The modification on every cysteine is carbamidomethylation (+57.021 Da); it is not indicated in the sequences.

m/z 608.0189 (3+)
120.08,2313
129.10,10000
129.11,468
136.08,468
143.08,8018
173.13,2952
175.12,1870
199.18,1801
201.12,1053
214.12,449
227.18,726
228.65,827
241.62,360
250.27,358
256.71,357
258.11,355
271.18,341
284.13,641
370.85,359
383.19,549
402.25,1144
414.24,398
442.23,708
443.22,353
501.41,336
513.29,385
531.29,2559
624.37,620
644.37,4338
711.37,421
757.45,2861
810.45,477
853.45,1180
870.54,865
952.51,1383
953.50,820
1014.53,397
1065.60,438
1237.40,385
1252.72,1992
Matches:
* AAADLKPGEVLLLENLR (0.99)
Chemical formula: C81H140N22O25
Bond coverage: 11 of 16
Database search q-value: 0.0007
Precursor neutral mass: 1821.035 Da
Order taken from the database: D4-L5, P7-E9, N15-L16
Peak assignments:
mz,ion
175.12,y1+
402.25,y3+
531.29,y4+
644.37,y5+
757.45,y6+
870.54,y7+
1252.72,y11+
143.08,b2+
214.12,b3+
442.23,b5+
853.45,b9+
952.51,b10+
1065.60,b11+
271.18,y2-NH3+
414.24,a5+
199.18,int. LL-CO
227.18,int. LL
258.11,int. AAD
284.13,int. PGE
383.19,int. PGEV
129.11,Imm-R

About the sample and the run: Proteolytic enzyme: trypsin. The mass spectrometer used was Q Exactive HF, with HCD as the fragmentation method.